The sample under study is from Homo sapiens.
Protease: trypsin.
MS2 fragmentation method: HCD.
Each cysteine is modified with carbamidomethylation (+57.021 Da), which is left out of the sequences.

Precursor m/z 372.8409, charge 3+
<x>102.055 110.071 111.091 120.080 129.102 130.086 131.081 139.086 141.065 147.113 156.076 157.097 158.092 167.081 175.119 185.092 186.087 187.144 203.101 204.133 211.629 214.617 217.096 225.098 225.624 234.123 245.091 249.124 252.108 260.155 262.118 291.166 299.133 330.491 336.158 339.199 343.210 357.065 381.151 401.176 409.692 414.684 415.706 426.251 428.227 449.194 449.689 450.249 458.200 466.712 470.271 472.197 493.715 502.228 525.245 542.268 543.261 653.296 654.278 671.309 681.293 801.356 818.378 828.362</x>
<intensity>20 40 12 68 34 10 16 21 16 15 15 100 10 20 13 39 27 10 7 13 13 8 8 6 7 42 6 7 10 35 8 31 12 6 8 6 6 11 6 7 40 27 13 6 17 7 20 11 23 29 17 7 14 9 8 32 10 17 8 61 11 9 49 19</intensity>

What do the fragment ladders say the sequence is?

Given a precursor m/z of 372.8409 and a charge of 3+, the neutral mass equals 1115.501 Da.

The y-ion series, read from the C-terminus, with a start of 19.018 (water plus a proton):
y1 147.113: +128.095 = K
y2 204.133: +57.020 = G
y3 291.166: +87.033 = S
y4 428.227: +137.061 = H
y5 542.268: +114.041 = N
y6 671.309: +129.041 = E
y7 818.378: +147.069 = F
Last y ion to whole peptide (MH+): 298.13 = a gap, not read here

From a start of one proton (1.007), the b ions read from the N-terminal end:
b2 185.092: +184.085 = possibly P + S
b3 299.133: +114.041 = N

Putting the steps together: [184.085]NFENHSGK. This is not a full sequence.

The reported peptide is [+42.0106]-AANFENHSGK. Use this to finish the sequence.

[+42.0106]-AA accounts for the 184.085 gap (calc. 184.085).
Whole peptide: calculated 1115.500 Da, measured 1115.501.

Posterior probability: 99%
Peak annotations:
ion	m/z
imm(E)	102.06
imm(H)	110.07
imm(F)	120.08
y1-H2O	129.10
y1-NH3	130.09
y1	147.11
a2	157.10
int AN-CO	158.09
b2-H2O	167.08
b2	185.09
int AN	186.09
y2	204.13
y4++	214.62
int HS	225.10
int NF-CO	234.12
int NH	252.11
int NF	262.12
y3	291.17
b3	299.13
y6++	336.16
int ENH	381.15
y7-NH3++	401.18
y7++	409.69
y4	428.23
y8-NH3++	458.20
y8++	466.71
y9-NH3++	493.72
y9++	502.23
y5-NH3	525.25
y5	542.27
y6-H2O	653.30
y6-NH3	654.28
y6	671.31
y7-NH3	801.36
y7	818.38